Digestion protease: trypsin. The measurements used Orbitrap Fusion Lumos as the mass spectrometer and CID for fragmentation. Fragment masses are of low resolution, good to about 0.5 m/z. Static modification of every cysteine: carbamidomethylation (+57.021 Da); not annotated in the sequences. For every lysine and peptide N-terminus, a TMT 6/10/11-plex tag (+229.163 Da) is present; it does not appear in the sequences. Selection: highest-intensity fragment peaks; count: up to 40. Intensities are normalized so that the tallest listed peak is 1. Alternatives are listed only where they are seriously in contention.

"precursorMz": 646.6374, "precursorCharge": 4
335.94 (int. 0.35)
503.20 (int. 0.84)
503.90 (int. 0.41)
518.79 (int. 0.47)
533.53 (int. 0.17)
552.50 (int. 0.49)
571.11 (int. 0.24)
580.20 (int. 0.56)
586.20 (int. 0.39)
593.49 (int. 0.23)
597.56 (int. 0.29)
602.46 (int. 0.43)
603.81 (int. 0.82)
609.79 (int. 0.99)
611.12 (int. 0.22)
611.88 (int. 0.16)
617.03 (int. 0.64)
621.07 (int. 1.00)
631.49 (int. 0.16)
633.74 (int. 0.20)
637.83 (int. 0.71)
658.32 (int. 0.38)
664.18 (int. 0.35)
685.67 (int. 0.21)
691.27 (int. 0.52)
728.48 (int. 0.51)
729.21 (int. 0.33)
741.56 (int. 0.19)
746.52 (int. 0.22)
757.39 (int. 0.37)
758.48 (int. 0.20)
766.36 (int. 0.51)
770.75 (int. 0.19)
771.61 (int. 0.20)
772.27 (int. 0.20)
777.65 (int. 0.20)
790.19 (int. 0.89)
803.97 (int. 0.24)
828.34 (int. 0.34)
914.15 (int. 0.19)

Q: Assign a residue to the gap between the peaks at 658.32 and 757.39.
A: The peaks are 99.07 apart, matching valine (V) with residue mass 99.07.

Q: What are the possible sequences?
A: FRKDPPLAAVTTAVQELLR
Conf.: 0.95

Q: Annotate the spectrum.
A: 503.20 [b4++], 518.79 [b10+++], 533.53 [b2+], 586.20 [b12+++], 609.79 [b13+++], 658.32 [y5+], 685.67 [b15+++], 741.56 [y14++], 757.39 [y6+], 758.48 [y6+ isotope], 766.36 [b17+++], 777.65 [b10++], 790.19 [y15++], 803.97 [b18+++], 828.34 [y7+], 914.15 [b13++]

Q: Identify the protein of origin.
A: SKI2 subunit of superkiller complex (Skic2, A0ABK0KVJ4), residues 950 to 968 (other genes whose proteins hold it: 1).

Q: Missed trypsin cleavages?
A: The sequence shows 2: after R2 and K3.

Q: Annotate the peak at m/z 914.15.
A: Assignment for m/z 914.15: b13++, i.e. the first 13 residues (FRKDPPLAAVTTA), charge 2+.